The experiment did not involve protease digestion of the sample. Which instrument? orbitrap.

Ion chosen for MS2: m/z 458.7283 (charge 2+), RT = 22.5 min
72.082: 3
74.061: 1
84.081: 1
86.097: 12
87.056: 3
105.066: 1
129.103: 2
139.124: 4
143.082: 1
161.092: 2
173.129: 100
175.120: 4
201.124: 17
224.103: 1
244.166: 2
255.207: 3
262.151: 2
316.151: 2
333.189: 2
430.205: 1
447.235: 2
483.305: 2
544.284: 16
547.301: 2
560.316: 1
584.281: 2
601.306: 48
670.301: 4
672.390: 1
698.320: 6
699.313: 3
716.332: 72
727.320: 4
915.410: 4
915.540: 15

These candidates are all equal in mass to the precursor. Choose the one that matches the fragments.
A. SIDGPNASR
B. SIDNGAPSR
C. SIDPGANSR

The answer is A.

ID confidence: almost certain
Assigned peaks: 86.097 (imm. L/I); 87.056 (imm. N); 173.129 (a2); 175.120 (y1); 201.124 (b2); 262.151 (y2); 316.151 (b3); 333.189 (y3); 430.205 (y4-NH3); 447.235 (y4); 544.284 (y5); 584.281 (y6-NH3); 601.306 (y6); 698.320 (y7-H2O); 699.313 (y7-NH3); 716.332 (y7)